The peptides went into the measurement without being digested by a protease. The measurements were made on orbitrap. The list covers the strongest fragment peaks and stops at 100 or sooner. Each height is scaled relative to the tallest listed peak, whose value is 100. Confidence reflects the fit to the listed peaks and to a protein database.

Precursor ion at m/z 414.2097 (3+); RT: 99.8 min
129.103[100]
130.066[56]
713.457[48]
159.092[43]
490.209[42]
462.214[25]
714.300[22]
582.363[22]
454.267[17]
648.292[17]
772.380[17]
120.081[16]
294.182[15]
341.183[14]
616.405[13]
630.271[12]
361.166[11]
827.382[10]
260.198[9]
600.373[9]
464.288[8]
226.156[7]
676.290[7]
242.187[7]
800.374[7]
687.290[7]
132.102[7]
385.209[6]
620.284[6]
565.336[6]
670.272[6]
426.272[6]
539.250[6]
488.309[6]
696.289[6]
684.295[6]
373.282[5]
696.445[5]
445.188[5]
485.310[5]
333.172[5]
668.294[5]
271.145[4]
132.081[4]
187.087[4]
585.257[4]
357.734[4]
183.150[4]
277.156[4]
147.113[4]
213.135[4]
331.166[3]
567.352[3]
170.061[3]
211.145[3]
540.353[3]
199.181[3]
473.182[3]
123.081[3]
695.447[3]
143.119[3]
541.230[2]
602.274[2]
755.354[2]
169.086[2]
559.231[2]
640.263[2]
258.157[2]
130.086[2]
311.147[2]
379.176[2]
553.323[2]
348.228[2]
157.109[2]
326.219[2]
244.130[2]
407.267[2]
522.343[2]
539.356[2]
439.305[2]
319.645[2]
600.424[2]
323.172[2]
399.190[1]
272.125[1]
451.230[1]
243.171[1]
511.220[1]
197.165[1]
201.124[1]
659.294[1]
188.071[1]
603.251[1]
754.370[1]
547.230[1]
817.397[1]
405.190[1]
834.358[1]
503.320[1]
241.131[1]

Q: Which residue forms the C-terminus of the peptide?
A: F, that is, phenylalanine.

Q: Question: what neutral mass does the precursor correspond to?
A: First m/z − 1.00728, then × 3: 1239.607 Da.

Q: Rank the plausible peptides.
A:
1. RTCEWTGLKF (secure)

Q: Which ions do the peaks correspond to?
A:
mz,ion
120.081,Imm-F
159.092,Imm-W
241.131,b2-NH3
258.157,b2
277.156,y2-NH3
294.182,y2
333.172,a3
361.166,b3
407.267,y3
462.214,a4
464.288,y4
473.182,b4-NH3
490.209,b4
565.336,y5
648.292,a5
676.290,b5
834.358,b7

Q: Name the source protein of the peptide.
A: WD repeat-containing protein 82 (WDR82, Q6UXN9), residues 193 to 202.

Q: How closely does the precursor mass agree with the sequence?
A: The error is +0.2 ppm relative to the theoretical m/z of 414.2096.